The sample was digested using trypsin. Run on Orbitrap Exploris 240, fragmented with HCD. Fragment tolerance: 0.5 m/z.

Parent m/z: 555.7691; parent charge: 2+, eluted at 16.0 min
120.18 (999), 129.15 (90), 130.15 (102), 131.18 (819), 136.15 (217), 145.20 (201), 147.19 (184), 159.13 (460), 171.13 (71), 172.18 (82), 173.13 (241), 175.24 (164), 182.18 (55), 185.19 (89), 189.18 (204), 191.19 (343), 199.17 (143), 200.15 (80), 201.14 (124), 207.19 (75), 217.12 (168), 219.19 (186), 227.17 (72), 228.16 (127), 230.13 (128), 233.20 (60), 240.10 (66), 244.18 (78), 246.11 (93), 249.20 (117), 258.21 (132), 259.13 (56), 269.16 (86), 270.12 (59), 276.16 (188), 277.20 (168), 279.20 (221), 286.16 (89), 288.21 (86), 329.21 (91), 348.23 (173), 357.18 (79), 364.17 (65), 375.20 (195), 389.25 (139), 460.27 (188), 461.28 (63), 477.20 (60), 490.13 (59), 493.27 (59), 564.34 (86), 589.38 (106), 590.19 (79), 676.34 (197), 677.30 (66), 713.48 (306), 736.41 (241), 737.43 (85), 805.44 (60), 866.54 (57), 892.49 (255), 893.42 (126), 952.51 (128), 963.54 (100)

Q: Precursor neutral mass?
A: 1109.524 Da, found by subtracting 1.00728 from the m/z and multiplying the difference by 2.

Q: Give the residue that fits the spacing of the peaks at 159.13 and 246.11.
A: It works out to 86.98, which fits serine (S) (residue mass 87.03).

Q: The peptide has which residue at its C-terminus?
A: Lysine, written K.

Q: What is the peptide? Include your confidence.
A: SASEFEAIEK
Confidence: 99%

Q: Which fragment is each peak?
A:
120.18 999 immonium F
129.15 90 y1-H2O
130.15 102 y1-NH3
131.18 819 a2
136.15 217 unknown
145.20 201 unknown
147.19 184 y1
159.13 460 b2
171.13 71 unknown
172.18 82 unknown
173.13 241 unknown
175.24 164 unknown
182.18 55 unknown
185.19 89 unknown
189.18 204 unknown
191.19 343 unknown
199.17 143 unknown
200.15 80 unknown
201.14 124 unknown
207.19 75 unknown
217.12 168 unknown
219.19 186 unknown
227.17 72 unknown
228.16 127 b3-H2O
230.13 128 unknown
233.20 60 unknown
240.10 66 unknown
244.18 78 unknown
246.11 93 b3
249.20 117 unknown
258.21 132 y2-H2O
259.13 56 unknown
269.16 86 unknown
270.12 59 unknown
276.16 188 y2
277.20 168 unknown
279.20 221 unknown
286.16 89 unknown
288.21 86 unknown
329.21 91 unknown
348.23 173 unknown
357.18 79 b4-H2O
364.17 65 unknown
375.20 195 b4
389.25 139 y3
460.27 188 y4
461.28 63 y4 isotope
477.20 60 unknown
490.13 59 unknown
493.27 59 unknown
564.34 86 unknown
589.38 106 y5
590.19 79 unknown
676.34 197 unknown
677.30 66 unknown
713.48 306 unknown
736.41 241 y6
737.43 85 y6 isotope
805.44 60 unknown
866.54 57 unknown
892.49 255 unknown
893.42 126 unknown
952.51 128 y8
963.54 100 unknown